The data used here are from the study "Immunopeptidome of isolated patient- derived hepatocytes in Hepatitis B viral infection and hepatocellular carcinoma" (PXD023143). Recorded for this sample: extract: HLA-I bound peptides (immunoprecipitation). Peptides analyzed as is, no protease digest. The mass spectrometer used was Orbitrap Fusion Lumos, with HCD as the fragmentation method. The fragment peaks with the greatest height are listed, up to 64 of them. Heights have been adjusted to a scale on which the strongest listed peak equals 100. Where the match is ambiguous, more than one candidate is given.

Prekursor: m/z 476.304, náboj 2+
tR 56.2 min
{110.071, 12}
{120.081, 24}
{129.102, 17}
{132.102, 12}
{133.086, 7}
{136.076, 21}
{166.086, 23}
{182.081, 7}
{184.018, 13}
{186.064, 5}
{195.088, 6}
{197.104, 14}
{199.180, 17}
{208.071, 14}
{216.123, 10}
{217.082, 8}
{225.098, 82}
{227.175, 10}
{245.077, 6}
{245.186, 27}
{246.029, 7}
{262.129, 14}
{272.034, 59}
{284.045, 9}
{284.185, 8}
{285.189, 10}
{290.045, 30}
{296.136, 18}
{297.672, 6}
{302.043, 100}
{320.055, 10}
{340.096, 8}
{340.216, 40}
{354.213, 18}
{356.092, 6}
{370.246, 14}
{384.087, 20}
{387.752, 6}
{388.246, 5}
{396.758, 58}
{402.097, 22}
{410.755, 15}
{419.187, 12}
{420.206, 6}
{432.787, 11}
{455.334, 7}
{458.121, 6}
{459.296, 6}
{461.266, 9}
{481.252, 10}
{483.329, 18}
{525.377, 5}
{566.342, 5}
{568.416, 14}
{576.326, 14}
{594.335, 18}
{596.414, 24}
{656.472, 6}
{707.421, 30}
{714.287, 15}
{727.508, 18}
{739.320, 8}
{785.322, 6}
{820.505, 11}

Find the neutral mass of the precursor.
First m/z − 1.00728, then × 2: 950.593 Da.

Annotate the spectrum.
132.10 -> y1+, 245.19 -> y2+, 656.47 -> y6+, 727.51 -> y7+, 432.79 -> y8++, 225.10 -> b2+, 296.14 -> b3+, 481.25 -> b5+, 594.34 -> b6+, 297.67 -> b6++, 707.42 -> b7+, 354.21 -> b7++, 820.51 -> b8+, 410.76 -> b8++, 227.18 -> y2-H2O+, 576.33 -> b6-H2O+, 197.10 -> a2+, 566.34 -> a6+, 370.25 -> AGKI internal, 110.07 -> imm. H

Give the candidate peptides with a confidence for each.
SHAGKILLI, 99%

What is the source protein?
UDP-glucuronosyltransferase 1A1 (UGT1A1, P22309), residues 25 to 33.

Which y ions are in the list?
y1, y2, y6, y7 and y8.

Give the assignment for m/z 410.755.
m/z 410.755: b8++, the first 8 residues (SHAGKILL), charge 2+.

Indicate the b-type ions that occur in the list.
b2, b3, b5, b6, b7 and b8.